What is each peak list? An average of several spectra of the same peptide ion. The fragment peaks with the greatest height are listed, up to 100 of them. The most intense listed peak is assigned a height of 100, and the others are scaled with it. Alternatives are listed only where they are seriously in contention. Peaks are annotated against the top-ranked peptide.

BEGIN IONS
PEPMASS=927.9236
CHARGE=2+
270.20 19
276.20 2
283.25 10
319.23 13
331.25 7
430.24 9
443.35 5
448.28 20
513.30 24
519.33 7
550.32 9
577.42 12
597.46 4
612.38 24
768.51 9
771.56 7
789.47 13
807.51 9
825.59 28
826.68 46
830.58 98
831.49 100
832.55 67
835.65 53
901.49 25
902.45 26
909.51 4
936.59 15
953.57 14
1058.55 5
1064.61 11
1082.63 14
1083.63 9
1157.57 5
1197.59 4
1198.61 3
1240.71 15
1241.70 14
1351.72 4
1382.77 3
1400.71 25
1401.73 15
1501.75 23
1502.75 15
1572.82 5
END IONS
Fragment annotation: y3 319.23; y5 513.30; y6 612.38; y8 768.51; y9 825.59; y10 953.57; y11 1082.63; y12²⁺ 577.42; y13 1240.71; y14 1400.71; y15 1501.75; y16 1572.82; y17²⁺ 835.65; b3 283.25; b9 902.45; y9-H2O 807.51; y10-NH3 936.59; y11-H2O 1064.61; b6-H2O 597.46; b17²⁺ or y17-H2O²⁺ 826.68; y11+i 1083.63; y13+i 1241.70; y14+i 1401.73; y15+i 1502.75
Rank 1: ANPATC[+57.0215]SAEQGGVVGHDGK
Certainty: confident
Elemental formula: C74H119N25O29S
Explained intensity: 51%
Stretches of unproven order: A1-N2, G12-V13, G15-H16, D17-K19

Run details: Taxonomy: Zea mays. Peptides were fragmented with HCD. The fragment scans are low resolution (about ±0.5 m/z).